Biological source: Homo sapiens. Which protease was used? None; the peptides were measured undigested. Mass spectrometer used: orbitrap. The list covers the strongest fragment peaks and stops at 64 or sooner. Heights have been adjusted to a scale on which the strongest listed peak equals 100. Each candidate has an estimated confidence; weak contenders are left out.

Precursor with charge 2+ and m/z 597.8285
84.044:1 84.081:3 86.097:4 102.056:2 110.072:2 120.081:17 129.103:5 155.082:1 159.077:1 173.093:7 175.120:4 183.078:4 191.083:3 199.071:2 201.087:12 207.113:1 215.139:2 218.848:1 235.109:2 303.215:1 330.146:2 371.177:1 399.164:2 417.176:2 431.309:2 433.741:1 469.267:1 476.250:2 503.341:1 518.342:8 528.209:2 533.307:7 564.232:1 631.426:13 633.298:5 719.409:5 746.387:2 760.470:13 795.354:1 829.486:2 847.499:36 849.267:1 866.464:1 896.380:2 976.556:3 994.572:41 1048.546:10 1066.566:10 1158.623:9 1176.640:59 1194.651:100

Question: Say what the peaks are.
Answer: y2+ +RK at 303.215 | y3+ +K at 431.309 | y4+ +S at 518.342 | y5+ +L at 631.426 | y6+ +E at 760.470 | y7+ +S at 847.499 | y8+ +F at 994.572 | y9++ +A at 533.307 | b2+ +EA at 201.087 | b5+ +FSE at 564.232 | b9+ at 1048.546 | y1-H2O+ at 129.103 | y7-H2O+ at 829.486 | y8-H2O+ at 976.556 | b2-H2O+ at 183.078 | b3-H2O+ at 330.146 | b4-H2O+ at 417.176 | a1+ at 102.056 | a2+ at 173.093 | precursor+ at 1194.651 | internal FS-CO at 207.113 | internal FS at 235.109 | immonium E-H2O at 84.044 | immonium K-NH3 at 84.081 | immonium L/I at 86.097 | immonium F at 120.081

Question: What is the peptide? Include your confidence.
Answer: EAFSELSKRK (prob. 99%)